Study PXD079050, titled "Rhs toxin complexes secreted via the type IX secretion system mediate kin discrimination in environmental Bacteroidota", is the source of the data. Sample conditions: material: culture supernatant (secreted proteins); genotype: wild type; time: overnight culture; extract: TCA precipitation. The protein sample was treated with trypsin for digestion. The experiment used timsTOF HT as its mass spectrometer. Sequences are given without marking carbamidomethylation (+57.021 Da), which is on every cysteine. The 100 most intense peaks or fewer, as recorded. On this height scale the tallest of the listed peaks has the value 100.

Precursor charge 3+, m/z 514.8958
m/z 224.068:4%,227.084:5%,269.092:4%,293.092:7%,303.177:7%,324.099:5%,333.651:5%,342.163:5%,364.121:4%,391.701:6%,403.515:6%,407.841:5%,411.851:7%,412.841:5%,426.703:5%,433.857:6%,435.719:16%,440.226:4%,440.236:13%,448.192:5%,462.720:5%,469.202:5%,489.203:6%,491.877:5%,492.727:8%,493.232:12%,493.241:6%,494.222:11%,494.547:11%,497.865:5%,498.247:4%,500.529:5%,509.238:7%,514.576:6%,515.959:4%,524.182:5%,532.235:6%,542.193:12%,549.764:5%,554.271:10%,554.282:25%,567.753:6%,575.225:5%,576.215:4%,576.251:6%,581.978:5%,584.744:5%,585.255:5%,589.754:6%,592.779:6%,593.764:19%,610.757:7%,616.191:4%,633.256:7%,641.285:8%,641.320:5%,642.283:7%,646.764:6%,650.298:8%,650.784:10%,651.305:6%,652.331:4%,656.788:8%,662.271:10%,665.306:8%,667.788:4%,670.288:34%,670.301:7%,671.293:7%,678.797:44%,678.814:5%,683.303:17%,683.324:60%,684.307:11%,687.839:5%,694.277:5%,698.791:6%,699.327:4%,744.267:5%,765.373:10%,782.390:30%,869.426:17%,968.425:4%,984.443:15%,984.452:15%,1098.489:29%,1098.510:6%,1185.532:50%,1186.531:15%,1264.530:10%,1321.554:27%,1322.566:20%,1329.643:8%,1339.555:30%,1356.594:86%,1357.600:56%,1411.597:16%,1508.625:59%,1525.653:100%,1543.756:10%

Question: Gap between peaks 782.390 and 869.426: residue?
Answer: That is a gap of 87.036, so it matches serine (S) (residue mass 87.032).

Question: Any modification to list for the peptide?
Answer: The answer is yes: deamidation on N6.

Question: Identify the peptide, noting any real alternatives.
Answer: WGNSNN(+0.98)SVENHQR
Estimated confidence: near certain

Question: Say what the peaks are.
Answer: 303.177 -> y2 | 333.651 -> y5-NH3^2 | 342.163 -> y5^2 | 391.701 -> y6^2 | 426.703 -> y7-NH3^2 | 440.236 -> y3 | 492.727 -> y8^2 | 542.193 -> b5-NH3 | 554.282 -> y4 | 584.744 -> y10-NH3^2 | 641.285 -> y11-H2O^2 | 650.298 -> y11^2 | 665.306 -> y5-H2O | 670.288 -> y12-NH3^2 | 678.797 -> y12^2 | 683.324 -> y5 | 744.267 -> b7-NH3 | 765.373 -> y6-NH3 | 782.390 -> y6 | 869.426 -> y7 | 984.452 -> y8 | 1098.489 -> y9 | 1185.532 -> y10 | 1186.531 -> y10+i | 1339.555 -> y12-NH3 | 1356.594 -> y12 | 1357.600 -> y12+i

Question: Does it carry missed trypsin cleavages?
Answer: None were missed.

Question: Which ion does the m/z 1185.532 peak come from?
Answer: m/z 1185.532 = y10; the last 10 residues (SNNSVENHQR), charge 1+.

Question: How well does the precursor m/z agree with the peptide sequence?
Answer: Calculation gives m/z 514.8942, hence an error of +3.1 ppm.

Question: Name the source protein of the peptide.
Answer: RHS repeat protein (D1632_16580, A0A3M7L7E0), residues 347 to 359; number of other genes with the same peptide: 1.